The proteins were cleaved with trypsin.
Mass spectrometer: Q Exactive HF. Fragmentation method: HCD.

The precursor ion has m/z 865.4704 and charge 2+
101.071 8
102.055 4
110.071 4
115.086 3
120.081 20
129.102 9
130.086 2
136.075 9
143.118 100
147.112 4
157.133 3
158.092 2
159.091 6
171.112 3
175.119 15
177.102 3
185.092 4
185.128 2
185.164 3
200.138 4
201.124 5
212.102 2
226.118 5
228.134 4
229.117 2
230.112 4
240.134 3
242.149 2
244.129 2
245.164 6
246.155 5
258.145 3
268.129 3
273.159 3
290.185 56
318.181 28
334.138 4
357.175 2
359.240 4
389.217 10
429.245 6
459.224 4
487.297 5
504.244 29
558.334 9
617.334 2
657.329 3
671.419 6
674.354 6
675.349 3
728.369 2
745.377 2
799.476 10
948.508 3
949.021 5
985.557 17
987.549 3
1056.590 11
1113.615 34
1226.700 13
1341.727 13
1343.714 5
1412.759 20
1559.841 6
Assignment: (cam)-IFADLGAWQIAQLAR
Confidence: probable, 85%
Close rivals: something unlisted (outside chance, 15%)
PTMs: carbamidomethylation on the N-terminus; Calculated monoisotopic mass: 1728.9311 Da; Error: -2.8 ppm; Matched intensity: 80%; Observed mass: 1728.926 Da
Assignments: 101.071 imm. Q, 120.081 imm. F, 143.118 a1, 157.133 internal IA-28, 158.092 y1-17, 159.091 imm. W, 171.112 b1, 175.119 y1, 185.128 internal IA, 201.124 internal DL-28, 229.117 internal DL, 242.149 internal QI, 246.155 y2, 290.185 a2, 318.181 b2, 334.138 internal FAD, 357.175 internal ADLG, 359.240 y3, 389.217 b3, 487.297 y4, 504.244 b4, 558.334 y5, 617.334 b5, 671.419 y6, 674.354 b6, 799.476 y7, 985.557 y8, 1056.590 y9, 1113.615 y10, 1226.700 y11, 1341.727 y12, 1412.759 y13, 1559.841 y14